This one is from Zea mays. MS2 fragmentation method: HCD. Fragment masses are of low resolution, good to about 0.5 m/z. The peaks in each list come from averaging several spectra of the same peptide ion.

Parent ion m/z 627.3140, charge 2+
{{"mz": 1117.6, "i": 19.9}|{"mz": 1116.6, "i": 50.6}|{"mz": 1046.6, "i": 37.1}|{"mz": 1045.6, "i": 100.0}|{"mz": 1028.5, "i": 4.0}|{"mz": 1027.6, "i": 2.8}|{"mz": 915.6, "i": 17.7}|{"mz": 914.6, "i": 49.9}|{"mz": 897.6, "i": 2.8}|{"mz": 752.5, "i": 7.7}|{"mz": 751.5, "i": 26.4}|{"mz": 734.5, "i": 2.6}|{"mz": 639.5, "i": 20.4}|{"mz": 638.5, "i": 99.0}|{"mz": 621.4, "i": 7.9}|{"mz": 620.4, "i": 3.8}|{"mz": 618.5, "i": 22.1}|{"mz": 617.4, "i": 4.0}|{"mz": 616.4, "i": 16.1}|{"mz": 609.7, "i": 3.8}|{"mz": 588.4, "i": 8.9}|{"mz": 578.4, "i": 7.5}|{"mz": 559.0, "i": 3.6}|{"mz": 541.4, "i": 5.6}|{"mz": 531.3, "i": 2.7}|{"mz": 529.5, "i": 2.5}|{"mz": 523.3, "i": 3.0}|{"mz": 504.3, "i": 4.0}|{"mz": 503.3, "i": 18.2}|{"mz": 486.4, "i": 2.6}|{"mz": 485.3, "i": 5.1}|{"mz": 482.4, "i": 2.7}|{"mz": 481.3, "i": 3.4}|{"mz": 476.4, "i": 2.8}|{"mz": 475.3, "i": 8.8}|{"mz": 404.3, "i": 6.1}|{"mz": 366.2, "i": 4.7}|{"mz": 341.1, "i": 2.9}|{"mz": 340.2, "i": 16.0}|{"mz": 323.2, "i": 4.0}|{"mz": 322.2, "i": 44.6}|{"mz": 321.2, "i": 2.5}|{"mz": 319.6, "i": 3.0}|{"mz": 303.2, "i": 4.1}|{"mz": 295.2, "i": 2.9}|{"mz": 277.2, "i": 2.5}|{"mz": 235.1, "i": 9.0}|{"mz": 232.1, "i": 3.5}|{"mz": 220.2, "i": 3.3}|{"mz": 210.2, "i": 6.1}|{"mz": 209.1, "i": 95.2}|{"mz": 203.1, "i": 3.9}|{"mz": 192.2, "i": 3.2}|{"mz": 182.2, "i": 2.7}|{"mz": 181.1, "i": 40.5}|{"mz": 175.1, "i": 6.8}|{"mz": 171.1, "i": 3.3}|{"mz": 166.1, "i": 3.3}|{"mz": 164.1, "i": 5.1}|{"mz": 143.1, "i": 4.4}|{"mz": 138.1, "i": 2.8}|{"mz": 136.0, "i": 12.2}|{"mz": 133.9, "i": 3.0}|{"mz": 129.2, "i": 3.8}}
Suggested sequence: HAMYLPHTAGR
Probability correct: 0.99
Modified residues: none
Chemical formula: C55H84N18O14S
Share of listed intensity explained: 88%
Backbone bonds with an ion: 10 of 10
Residues whose order the peaks leave open: none
Peak annotations: 1045.6 -> y9, 638.5 -> y6, 209.1 -> b2, 1116.6 -> y10, 914.6 -> y8, 322.2 -> b3-H2O, 181.1 -> a2, 1046.6 -> y9 M+1, 751.5 -> y7, 618.5 -> precursor-H2O 2+, 639.5 -> y6 M+1, 1117.6 -> y10 M+1, 503.3 -> b4, 915.6 -> y8 M+1, 616.4 -> b5, 340.2 -> b3, 136.0 -> imm Y, 588.4 -> a5, 475.3 -> a4, 621.4 -> y6-NH3, 752.5 -> y7 M+1, 175.1 -> y1, 404.3 -> y4, 541.4 -> y5, 485.3 -> b4-H2O, 303.2 -> y3, 1028.5 -> y9-NH3, 617.4 -> b5 M+1, 504.3 -> b4 M+1, 620.4 -> y6-H2O, 559.0 -> y10 2+, 232.1 -> y2, 1027.6 -> y9-H2O, 897.6 -> y8-NH3, 734.5 -> y7-NH3